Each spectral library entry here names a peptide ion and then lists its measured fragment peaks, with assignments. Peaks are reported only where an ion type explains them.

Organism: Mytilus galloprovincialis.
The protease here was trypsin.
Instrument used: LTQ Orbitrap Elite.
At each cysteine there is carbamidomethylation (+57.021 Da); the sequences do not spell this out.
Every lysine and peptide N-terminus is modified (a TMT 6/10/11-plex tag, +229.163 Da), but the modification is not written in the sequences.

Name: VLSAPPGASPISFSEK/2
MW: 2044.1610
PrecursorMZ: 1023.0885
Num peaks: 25
155.0820 7 internal PG
195.1127 4 internal PP
226.1187 6 internal PGA
230.1699 80 intact tag
301.2438 31 a1
313.1509 8 internal PGAS
323.1714 11 internal APPG
329.2389 66 b1
376.2752 18 y1
410.2016 21 internal PPGAS
414.3260 10 a2
442.3224 42 b2
501.3592 9 a3
505.3183 5 y2
507.2581 6 internal PPGASP
511.3438 10 b3-H2O
529.3544 100 b3
572.3951 20 a4
582.3798 6 b4-H2O
592.3483 21 y3
600.3903 50 b4
826.4497 32 y5
1036.5824 39 y7
1251.6621 7 y10
1445.7670 15 y12
Match confidence: high

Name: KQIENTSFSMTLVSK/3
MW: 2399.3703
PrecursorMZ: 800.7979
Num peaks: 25
120.0804 19 imm F
230.1699 100 intact tag
294.2186 6 b1 2+
302.1163 6 internal SMT-H2O
320.1267 7 internal SMT
376.2755 28 y1
414.7878 8 b3 2+
463.3073 93 y2
559.4321 7 a1
562.3751 69 y3
587.4276 20 b1
675.4601 38 y4
715.4865 31 b2
776.5096 39 y5
907.5442 12 y6
957.6141 41 b4
994.5760 13 y7
1071.6486 40 b5
1154.6880 10 b6-H2O
1172.7028 33 b6
1241.7217 19 b7-H2O
1259.7310 46 b7
1406.7974 13 b8
1475.8230 13 b9-H2O
1493.8274 15 b9
Match confidence: high

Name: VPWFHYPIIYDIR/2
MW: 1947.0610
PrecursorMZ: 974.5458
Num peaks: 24
110.0719 22 imm H
136.0769 6 imm Y
175.1199 19 y1
230.1714 100 intact tag
271.1785 6 y2-NH3
288.2048 68 y2
301.2455 35 a1
324.2311 9 internal PII
329.2405 26 b1
374.2109 5 internal YPI
392.1845 5 internal IYD
431.2110 12 internal PWF
448.2014 5 internal FHY
471.2178 5 internal WFH
487.2922 3 internal YPII
568.2710 10 internal PWFH
602.3232 5 internal PIIYD
612.3737 7 b3
731.3351 14 internal PWFHY
731.4438 3 a4
759.4463 7 b4
889.5167 23 y7
1052.5790 7 y8
1189.6477 6 y9
Match confidence: high

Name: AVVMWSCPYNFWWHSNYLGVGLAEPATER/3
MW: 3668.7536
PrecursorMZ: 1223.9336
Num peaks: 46
110.0719 32 imm H
120.0813 6 imm F
133.0437 9 imm C(cam)
159.0927 55 imm W
169.0977 6 internal PA
175.1200 23 y1
225.0996 11 internal HS
230.1714 23 intact tag
233.1299 26 internal PY-CO
261.1249 11 internal PY
273.2138 14 a1
301.2092 41 b1
324.1475 15 internal WH
339.1431 8 internal HSN
372.2830 15 a2
375.1688 29 internal PYN
388.1852 9 y3-NH3
399.1889 6 internal EPAT
400.2782 52 b2
421.1585 5 internal CPY
471.3511 12 a3
499.3472 73 b3
502.2092 6 internal HSNY
522.2396 10 internal PYNF
556.2760 19 y5-NH3
573.3022 64 y5
602.3940 5 a4
630.3878 100 b4
685.3201 5 y6-NH3
773.3823 12 y7
788.4718 13 a5
816.4679 37 b5
885.4862 17 b6-H2O
903.5018 42 b6
943.4899 19 y9
1035.5383 19 a7
1042.5554 6 y10
1045.5187 21 b7-H2O
1063.5334 57 b7
1099.5808 38 y11
1212.6675 24 y12
1375.7241 15 y13
1437.6876 10 b10
1489.7644 8 y14
1576.8018 45 y15
1713.8618 22 y16
Match confidence: high

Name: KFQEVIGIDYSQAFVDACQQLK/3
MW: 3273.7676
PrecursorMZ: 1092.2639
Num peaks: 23
101.0707 7 imm Q
133.0431 6 imm C(cam)
136.0755 20 imm Y
215.1019 4 internal VD
230.1702 54 intact tag
251.1026 14 internal YS
289.0969 9 internal CQ
376.2753 45 y1
489.3591 23 y2
587.4283 28 b1
602.3764 12 b6 2+
617.4165 23 y3
734.4917 6 b2
869.9847 7 b11 2+
905.4980 10 y5
963.5945 7 a4
976.5455 22 y6
991.5974 100 b4
1203.7393 17 b6
1260.7681 41 b7
1337.6880 11 y9
1373.8403 12 b8
1488.8704 75 b9
Match confidence: high